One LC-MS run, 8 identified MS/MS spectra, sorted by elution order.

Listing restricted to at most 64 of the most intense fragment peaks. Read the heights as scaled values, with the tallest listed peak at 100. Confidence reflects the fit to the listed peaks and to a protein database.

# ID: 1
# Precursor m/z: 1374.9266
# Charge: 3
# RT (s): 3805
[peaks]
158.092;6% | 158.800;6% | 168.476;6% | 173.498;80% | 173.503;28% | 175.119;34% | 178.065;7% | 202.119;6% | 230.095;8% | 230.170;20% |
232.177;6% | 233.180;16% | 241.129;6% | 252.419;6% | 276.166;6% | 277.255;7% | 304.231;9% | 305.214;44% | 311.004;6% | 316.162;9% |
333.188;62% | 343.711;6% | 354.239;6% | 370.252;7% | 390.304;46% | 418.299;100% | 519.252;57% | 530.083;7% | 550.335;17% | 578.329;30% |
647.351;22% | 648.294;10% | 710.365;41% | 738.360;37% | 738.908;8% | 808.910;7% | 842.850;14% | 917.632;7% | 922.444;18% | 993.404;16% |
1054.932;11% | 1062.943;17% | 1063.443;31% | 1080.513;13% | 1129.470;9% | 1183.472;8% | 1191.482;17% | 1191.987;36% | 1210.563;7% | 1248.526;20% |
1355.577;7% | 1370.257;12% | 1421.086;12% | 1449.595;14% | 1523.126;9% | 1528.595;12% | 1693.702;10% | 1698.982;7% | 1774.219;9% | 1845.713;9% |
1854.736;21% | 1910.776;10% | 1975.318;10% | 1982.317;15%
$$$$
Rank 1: (tmtpro)-LC(cam)C(cam)PSGTFGPSC(cam)LPC(cam)PGGTERPC(cam)GGYGQC(cam)EGEGTR
Conf.: 0.90
Other candidates: -
Monoisotopic mass: 4121.7541 Da
Explained intensity: 56%
Backbone bonds with an ion: 13 of 34
Protein's organism: Rattus norvegicus
Neutral mass: 4121.758 Da
Residues whose order the peaks leave open: P4-S5, G6-T7, F8-L13, P14-C15, P16-Y26, G27-C29, G31-E32
Peak identities: 158.092 y1-NH3; 175.119 y1; 276.166 y2; 305.214 intact tag; 316.162 y3-NH3; 333.188 y3; 390.304 a1; 418.299 b1; 519.252 y5; 550.335 a2; 578.329 b2; 648.294 y6; 710.365 a3; 738.360 b3; 922.444 b5; 993.404 y9; 1062.943 y20^2; 1063.443 y20^2 13C; 1080.513 b7; 1191.482 y22^2; 1191.987 y22^2 13C

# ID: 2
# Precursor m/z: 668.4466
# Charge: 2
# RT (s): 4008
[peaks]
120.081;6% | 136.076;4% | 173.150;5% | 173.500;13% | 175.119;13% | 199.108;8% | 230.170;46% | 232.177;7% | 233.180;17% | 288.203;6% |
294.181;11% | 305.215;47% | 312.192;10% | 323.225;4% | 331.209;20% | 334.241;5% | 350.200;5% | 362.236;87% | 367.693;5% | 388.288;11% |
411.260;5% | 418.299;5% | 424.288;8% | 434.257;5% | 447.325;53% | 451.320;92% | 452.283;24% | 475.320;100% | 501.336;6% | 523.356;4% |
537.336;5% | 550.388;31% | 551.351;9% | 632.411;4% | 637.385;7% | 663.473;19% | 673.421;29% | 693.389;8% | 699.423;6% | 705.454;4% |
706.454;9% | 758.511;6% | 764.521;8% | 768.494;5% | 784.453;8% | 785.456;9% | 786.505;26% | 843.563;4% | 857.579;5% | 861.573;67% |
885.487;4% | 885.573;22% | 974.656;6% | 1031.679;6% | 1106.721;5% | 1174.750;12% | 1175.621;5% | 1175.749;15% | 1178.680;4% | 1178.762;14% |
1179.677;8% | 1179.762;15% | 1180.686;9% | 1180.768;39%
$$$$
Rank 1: (tmtpro)-GLPTLVK(tmtpro)
Conf.: 0.99
Other candidates: -
Monoisotopic mass: 1334.8783 Da
Explained intensity: 61%
Backbone bonds with an ion: 6 of 6
Protein's organism: Rattus norvegicus
Neutral mass: 1334.879 Da
Residues whose order the peaks leave open: none
Peak identities: 199.108 int PT; 294.181 int LPT-H2O; 305.215 intact tag; 312.192 int LPT; 334.241 a1; 362.236 b1; 411.260 int PTLV; 447.325 a2; 451.320 y1; 475.320 b2; 550.388 y2; 663.473 y3; 673.421 b4; 758.511 a5; 764.521 y4; 768.494 b5-H2O; 786.505 b5; 843.563 y5-H2O; 857.579 a6; 861.573 y5; 885.573 b6; 974.656 y6

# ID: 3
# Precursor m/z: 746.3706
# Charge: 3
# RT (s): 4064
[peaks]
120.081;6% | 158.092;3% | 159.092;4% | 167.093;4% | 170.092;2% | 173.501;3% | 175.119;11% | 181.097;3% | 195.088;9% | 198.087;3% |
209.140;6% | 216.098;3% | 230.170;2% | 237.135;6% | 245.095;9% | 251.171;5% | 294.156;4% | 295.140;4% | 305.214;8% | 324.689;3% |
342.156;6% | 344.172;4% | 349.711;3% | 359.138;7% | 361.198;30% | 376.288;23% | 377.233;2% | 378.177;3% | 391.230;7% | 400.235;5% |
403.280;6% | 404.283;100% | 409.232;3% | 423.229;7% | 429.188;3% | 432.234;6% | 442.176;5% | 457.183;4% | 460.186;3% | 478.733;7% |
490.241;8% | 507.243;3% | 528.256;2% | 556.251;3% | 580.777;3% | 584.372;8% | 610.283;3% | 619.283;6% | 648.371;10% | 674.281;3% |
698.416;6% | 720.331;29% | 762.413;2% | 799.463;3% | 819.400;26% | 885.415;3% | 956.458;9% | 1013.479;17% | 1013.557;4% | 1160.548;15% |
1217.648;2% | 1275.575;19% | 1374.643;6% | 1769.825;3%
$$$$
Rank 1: (tmtpro)-VPM(ox)NTVDFGHVTEEWR
Conf.: 0.99
Other candidates: -
Monoisotopic mass: 2236.0907 Da
Explained intensity: 84%
Backbone bonds with an ion: 14 of 15
Protein's organism: Rattus norvegicus
Neutral mass: 2236.090 Da
Residues whose order the peaks leave open: P2-M3
Peak identities: 120.081 immonium F; 158.092 y1-NH3; 159.092 immonium W; 167.093 int GH-CO; 175.119 y1; 195.088 int GH; 198.087 int NT-H2O; 209.140 int HV-CO; 216.098 int NT; 237.135 int HV; 245.095 int PM(ox); 294.156 int GHV; 305.214 intact tag; 342.156 int FGH; 344.172 y2-NH3; 359.138 int PM(ox)N; 361.198 y2; 376.288 a1; 404.283 b1; 457.183 int DFGH; 460.186 int PM(ox)NT; 478.733 y7^2; 490.241 y3; 507.243 y8^2; 580.777 y9^2; 584.372 b3-CH4SO; 619.283 y4; 648.371 b3; 674.281 int PM(ox)NTVD; 698.416 b4-CH4SO; 720.331 y5; 762.413 b4; 799.463 b5-CH4SO; 819.400 y6; 956.458 y7; 1013.479 y8; 1013.557 b7-CH4SO; 1160.548 y9; 1217.648 b9-CH4SO; 1275.575 y10; 1374.643 y11; 1769.825 y15-CH4SO

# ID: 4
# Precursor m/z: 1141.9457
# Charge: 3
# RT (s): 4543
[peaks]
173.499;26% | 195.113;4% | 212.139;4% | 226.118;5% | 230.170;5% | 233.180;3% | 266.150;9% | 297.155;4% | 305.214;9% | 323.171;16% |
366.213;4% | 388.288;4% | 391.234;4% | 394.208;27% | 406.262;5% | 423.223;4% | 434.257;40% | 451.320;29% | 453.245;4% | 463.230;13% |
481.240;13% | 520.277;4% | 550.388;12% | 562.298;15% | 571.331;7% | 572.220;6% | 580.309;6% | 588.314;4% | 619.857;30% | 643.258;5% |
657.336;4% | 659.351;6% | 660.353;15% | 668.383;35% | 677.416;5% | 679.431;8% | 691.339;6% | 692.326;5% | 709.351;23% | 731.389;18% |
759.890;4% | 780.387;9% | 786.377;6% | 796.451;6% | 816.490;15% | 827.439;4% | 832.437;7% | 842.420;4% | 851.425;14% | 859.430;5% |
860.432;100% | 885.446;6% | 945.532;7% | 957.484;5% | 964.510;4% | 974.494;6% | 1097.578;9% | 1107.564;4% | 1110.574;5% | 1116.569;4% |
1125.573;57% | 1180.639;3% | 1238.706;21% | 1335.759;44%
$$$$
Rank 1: (tmtpro)-EPEAEPPAPPQASVEAALPPPVEHEVK(tmtpro)
Conf.: 0.99
Other candidates: -
Monoisotopic mass: 3422.8219 Da
Explained intensity: 78%
Backbone bonds with an ion: 14 of 26
Protein's organism: Rattus norvegicus
Neutral mass: 3422.815 Da
Residues whose order the peaks leave open: P2-E3, P7-A8, P9-L18, P21-V22
Peak identities: 195.113 int PP; 226.118 int PQ; 266.150 int PPA; 297.155 int PQA; 305.214 intact tag; 323.171 int PPQ; 391.234 int PPPV; 394.208 int APPQ; 406.262 a1; 423.223 int PPVE; 434.257 b1; 451.320 y1; 463.230 int PVEH; 481.240 int PPQAS; 520.277 int PPPVE; 550.388 y2; 562.298 int PAPPQA; 571.331 y7^2; 580.309 int PPQASV; 588.314 int PPAPPQ; 619.857 y8^2; 657.336 int PPPVEH; 660.353 b3; 668.383 y9^2; 679.431 y3; 691.339 int PVEHEV; 731.389 b4; 816.490 y4; 832.437 a5; 842.420 b5-H2O; 860.432 b5; 945.532 y5; 957.484 b6; 1097.578 a8; 1107.564 b8-H2O; 1125.573 b8; 1238.706 y8; 1335.759 y9

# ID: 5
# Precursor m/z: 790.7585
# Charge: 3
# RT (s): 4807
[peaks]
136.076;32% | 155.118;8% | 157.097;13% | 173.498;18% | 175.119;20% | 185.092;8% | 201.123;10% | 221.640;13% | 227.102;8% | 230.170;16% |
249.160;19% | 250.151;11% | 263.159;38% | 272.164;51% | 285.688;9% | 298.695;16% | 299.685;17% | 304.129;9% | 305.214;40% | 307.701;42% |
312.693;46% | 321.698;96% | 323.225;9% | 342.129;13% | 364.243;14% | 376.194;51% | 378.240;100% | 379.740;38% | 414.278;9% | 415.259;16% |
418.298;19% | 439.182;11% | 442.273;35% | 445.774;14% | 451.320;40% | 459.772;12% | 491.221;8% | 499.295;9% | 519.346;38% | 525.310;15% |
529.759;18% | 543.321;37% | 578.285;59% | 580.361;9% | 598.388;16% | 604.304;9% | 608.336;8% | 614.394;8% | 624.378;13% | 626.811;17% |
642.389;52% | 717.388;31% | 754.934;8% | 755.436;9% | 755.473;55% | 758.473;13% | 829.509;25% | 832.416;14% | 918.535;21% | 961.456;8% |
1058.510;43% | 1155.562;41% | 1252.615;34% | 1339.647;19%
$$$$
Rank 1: (tmtpro)-HTVLYISPPPEDLLDNSR
Conf.: 0.99
Other candidates: -
Monoisotopic mass: 2369.2552 Da
Explained intensity: 71%
Backbone bonds with an ion: 16 of 17
Neutral mass: 2369.254 Da
Residues whose order the peaks leave open: N16-S17
Peak identities: 136.076 immonium Y; 157.097 int SP-CO; 175.119 y1; 185.092 int SP; 201.123 int TV; 221.640 b1^2; 227.102 int PE; 263.159 b2-H2O^2; 272.164 b2^2; 305.214 intact tag; 312.693 b3-H2O^2; 321.698 b3^2; 342.129 int PED; 376.194 y3; 378.240 b4^2; 414.278 a1; 439.182 int PPED; 442.273 b1; 459.772 b5^2; 491.221 y4; 525.310 b2-H2O; 529.759 y9^2; 543.321 b2; 578.285 y10^2; 604.304 y5; 614.394 a3; 624.378 b3-H2O; 626.811 y11^2; 642.389 b3; 717.388 y6; 755.473 b4; 832.416 y7; 918.535 b5; 961.456 y8; 1058.510 y9; 1155.562 y10; 1252.615 y11; 1339.647 y12

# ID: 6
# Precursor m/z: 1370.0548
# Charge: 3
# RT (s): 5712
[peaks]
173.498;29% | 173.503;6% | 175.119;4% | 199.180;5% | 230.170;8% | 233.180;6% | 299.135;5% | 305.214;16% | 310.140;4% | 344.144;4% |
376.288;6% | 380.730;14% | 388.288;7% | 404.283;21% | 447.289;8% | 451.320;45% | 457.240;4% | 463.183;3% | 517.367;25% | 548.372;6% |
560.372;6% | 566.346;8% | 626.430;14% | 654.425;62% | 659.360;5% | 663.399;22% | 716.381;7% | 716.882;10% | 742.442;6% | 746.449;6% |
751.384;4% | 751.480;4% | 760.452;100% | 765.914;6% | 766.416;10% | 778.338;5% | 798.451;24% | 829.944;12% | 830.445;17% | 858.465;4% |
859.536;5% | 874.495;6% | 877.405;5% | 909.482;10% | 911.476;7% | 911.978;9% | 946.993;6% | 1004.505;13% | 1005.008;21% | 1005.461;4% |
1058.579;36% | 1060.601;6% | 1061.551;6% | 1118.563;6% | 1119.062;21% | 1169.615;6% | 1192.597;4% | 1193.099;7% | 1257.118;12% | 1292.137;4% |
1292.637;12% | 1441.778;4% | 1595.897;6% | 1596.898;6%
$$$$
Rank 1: (tmtpro)-VLHPPPDQENVQYADLDFEAILLQPSNPPDK(tmtpro)
Conf.: 0.99
Other candidates: -
Monoisotopic mass: 4107.1450 Da
Explained intensity: 72%
Backbone bonds with an ion: 20 of 30
Protein's organism: Rattus norvegicus
Neutral mass: 4107.143 Da
Residues whose order the peaks leave open: P5-D7, Q8-E9, L16-D17, F18-A20, I21-Q24, P25-S26
Peak identities: 299.135 int PSN; 305.214 intact tag; 310.140 int PPD; 344.144 int DLD; 376.288 a1; 380.730 y4^2; 404.283 b1; 451.320 y1; 463.183 int DFEA; 517.367 b2; 566.346 y2; 626.430 a3; 654.425 b3; 659.360 b9^2; 663.399 y3; 716.381 b10^2; 716.882 b10^2 13C; 742.442 y4-H2O; 751.480 b4; 760.452 y4; 765.914 b11^2; 766.416 b11^2 13C; 829.944 b12^2; 830.445 b12^2 13C; 874.495 y5; 911.476 b13^2; 911.978 b13^2 13C; 946.993 b14^2; 1004.505 b15^2; 1005.008 b15^2 13C; 1058.579 y7; 1060.601 b7; 1118.563 b17^2; 1169.615 y8-NH3; 1292.137 b20^2; 1292.637 b20^2 13C

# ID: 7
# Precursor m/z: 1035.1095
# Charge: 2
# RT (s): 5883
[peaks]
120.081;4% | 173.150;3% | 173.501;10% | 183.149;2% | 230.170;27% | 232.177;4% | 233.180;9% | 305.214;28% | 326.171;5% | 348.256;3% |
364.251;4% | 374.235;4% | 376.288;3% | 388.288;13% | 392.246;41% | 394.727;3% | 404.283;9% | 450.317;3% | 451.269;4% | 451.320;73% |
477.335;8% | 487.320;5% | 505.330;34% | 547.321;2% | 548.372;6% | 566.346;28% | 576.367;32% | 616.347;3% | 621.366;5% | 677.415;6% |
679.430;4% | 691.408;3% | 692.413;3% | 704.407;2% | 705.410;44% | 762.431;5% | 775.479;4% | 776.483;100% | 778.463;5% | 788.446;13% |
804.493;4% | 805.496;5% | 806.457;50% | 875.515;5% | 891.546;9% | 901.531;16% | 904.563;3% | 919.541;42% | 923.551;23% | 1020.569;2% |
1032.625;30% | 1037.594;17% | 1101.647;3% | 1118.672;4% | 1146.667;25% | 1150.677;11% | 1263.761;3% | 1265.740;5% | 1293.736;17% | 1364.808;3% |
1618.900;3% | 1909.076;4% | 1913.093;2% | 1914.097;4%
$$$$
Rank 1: (tmtpro)-SLAETLLNFPLDK(tmtpro)
Conf.: 0.99
Other candidates: -
Monoisotopic mass: 2068.2065 Da
Explained intensity: 82%
Backbone bonds with an ion: 12 of 12
Protein's organism: Rattus norvegicus
Neutral mass: 2068.204 Da
Residues whose order the peaks leave open: none
Peak identities: 120.081 immonium F; 305.214 intact tag; 326.171 int PLD; 364.251 a1; 392.246 b1; 451.320 y1; 477.335 a2; 487.320 b2-H2O; 505.330 b2; 548.372 a3; 566.346 y2; 576.367 b3; 677.415 a4; 679.430 y3; 705.410 b4; 776.483 y4; 778.463 a5; 788.446 b5-H2O; 806.457 b5; 891.546 a6; 901.531 b6-H2O; 919.541 b6; 923.551 y5; 1020.569 y6-NH3; 1032.625 b7; 1037.594 y6; 1118.672 a8; 1146.667 b8; 1150.677 y7; 1263.761 y8; 1265.740 a9; 1293.736 b9; 1364.808 y9; 1618.900 b12

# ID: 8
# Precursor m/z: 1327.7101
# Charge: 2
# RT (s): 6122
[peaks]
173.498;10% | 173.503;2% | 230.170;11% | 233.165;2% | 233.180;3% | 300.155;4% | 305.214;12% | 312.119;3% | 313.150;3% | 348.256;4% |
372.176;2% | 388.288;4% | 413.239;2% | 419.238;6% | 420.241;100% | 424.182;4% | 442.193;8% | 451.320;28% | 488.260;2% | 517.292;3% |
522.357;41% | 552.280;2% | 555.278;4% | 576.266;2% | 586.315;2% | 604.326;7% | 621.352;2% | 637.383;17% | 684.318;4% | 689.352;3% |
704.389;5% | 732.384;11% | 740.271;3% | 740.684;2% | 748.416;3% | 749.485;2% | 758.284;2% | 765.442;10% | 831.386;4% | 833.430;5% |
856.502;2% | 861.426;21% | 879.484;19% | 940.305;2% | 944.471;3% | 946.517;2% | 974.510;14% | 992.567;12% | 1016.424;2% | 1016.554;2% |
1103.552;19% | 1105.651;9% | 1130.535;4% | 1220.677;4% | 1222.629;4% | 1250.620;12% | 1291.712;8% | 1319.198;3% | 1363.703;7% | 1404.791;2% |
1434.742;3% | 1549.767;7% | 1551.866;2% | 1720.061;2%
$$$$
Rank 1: (tmtpro)-DPSQELEFIADILNQDAK(tmtpro)
Conf.: 0.99
Other candidates: -
Monoisotopic mass: 2653.4096 Da
Explained intensity: 82%
Backbone bonds with an ion: 17 of 17
Protein's organism: Rattus norvegicus
Neutral mass: 2653.406 Da
Residues whose order the peaks leave open: none
Peak identities: 300.155 int IAD; 305.214 intact tag; 313.150 int PSQ; 372.176 int ELE; 413.239 int IADI; 420.241 b1; 442.193 int PSQE; 451.320 y1; 517.292 b2; 522.357 y2; 555.278 int PSQEL; 586.315 b3-H2O; 604.326 b3; 637.383 y3; 684.318 int PSQELE; 704.389 a4; 732.384 b4; 748.416 y4-NH3; 765.442 y4; 833.430 a5; 861.426 b5; 879.484 y5; 946.517 a6; 974.510 b6; 992.567 y6; 1103.552 b7; 1105.651 y7; 1220.677 y8; 1222.629 a8; 1250.620 b8; 1291.712 y9; 1319.198 precursor-NH3^2; 1363.703 b9; 1404.791 y10; 1434.742 b10; 1549.767 b11; 1551.866 y11

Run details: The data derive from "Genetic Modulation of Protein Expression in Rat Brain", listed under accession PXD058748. This one is from Rattus norvegicus. Conditions of this sample: material: whole brain. For digestion, trypsin was used. Acquired on Orbitrap Fusion with HCD.